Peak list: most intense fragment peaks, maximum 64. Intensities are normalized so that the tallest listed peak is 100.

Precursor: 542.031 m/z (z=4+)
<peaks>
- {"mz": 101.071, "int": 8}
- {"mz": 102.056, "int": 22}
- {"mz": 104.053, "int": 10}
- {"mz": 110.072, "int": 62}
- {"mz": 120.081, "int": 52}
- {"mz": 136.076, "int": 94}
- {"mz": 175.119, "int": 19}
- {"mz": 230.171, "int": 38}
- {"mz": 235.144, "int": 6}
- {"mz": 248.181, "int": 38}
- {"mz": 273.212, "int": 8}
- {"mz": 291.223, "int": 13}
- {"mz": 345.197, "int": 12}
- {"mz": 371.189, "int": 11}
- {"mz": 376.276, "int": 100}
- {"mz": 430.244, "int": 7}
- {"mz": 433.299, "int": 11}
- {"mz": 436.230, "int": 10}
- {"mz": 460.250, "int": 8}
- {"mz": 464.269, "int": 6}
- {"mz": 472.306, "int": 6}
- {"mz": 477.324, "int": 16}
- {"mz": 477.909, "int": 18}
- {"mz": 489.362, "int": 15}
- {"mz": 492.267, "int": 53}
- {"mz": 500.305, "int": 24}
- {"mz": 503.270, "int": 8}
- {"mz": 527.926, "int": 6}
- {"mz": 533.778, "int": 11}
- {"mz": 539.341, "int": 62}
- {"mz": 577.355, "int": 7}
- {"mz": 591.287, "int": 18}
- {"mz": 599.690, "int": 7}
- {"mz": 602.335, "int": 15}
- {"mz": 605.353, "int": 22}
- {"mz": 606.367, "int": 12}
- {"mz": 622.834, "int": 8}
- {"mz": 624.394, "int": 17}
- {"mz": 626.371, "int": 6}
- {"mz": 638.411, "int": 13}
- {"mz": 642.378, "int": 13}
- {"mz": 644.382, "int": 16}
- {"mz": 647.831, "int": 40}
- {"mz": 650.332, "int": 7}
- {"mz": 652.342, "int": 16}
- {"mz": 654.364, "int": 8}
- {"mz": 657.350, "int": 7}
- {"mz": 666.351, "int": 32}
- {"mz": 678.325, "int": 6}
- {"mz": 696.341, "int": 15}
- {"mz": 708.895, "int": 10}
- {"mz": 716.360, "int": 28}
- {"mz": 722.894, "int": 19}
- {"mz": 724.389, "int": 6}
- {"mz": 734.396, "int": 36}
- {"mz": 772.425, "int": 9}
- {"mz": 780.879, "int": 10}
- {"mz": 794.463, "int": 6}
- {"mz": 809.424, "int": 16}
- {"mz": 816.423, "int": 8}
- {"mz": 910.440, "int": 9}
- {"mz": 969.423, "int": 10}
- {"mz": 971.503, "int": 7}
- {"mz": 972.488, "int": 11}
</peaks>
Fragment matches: 102.06 (imm E), 110.07 (imm H), 120.08 (imm F), 136.08 (imm Y), 175.12 (y1), 230.17 (whole tag), 345.20 (b1), 436.23 (b5^2), 464.27 (a2), 477.91 (y12^3), 492.27 (b2), 533.78 (y9^2), 577.36 (a3), 591.29 (y10^2), 605.35 (b3), 647.83 (y11^2), 716.36 (y12^2), 734.40 (b4), 780.88 (y13^2), 910.44 (y8)
Candidate: [TMT6plex]-DFIEHLDRPPGSSYFR, 99%
PTMs: a TMT 6/10/11-plex tag on the N-terminus; Formula: C96[13C]4H146N25[15N]O28; Calculated monoisotopic mass: 2164.0904 Da; Protein's organism: Rattus norvegicus; Measured neutral mass: 2164.095 Da; Residues the ladder does not order: P9-F15

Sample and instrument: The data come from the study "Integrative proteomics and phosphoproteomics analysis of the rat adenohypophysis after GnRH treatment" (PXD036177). The sample under study is from Rattus norvegicus. The digesting enzyme was trypsin. Fragmentation: HCD; instrument: Q Exactive HF.